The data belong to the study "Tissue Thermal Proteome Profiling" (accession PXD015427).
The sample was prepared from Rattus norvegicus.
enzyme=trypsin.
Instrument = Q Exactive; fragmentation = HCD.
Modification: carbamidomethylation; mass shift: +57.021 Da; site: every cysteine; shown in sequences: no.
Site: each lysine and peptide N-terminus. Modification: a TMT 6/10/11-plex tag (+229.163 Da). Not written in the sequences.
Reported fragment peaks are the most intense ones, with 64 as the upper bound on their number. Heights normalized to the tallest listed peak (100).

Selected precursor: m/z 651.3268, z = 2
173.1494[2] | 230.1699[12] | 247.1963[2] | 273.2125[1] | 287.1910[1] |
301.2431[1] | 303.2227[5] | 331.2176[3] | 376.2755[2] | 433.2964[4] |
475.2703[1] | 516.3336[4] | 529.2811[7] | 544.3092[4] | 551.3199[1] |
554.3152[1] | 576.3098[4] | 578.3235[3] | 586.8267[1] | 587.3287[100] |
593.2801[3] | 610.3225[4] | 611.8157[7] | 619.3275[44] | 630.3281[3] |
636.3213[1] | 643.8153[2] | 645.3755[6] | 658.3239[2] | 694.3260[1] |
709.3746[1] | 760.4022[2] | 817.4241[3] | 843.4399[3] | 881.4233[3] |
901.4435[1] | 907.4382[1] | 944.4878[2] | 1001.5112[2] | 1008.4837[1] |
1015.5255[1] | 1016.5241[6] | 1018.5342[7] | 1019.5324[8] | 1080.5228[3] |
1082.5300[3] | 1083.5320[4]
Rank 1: TM[Oxidation]DEM[Oxidation]GK [fairly confident, 90%]
Formula: C47[13C]8H94N10[15N]2O19S2
Calculated mass: 1300.6409 Da
Matched intensity: 34%
Backbone bonds with an ion: 4 of 6
Species: Rattus norvegicus
Precursor neutral mass: 1300.639 Da
Order not fixed by the main ion series: M2-D3, E4-M5
Interpreted peaks: 230.1699 = intact tag, 303.2227 = a1, 331.2176 = b1, 376.2755 = y1, 433.2964 = y2, 516.3336 = y3-CH4SO, 529.2811 = b3-CH4SO, 593.2801 = b3, 619.3275 = precursor-CH4SO 2+, 645.3755 = y4-CH4SO, 658.3239 = b4-CH4SO, 709.3746 = y4, 760.4022 = y5-CH4SO, 907.4382 = y6-CH4SO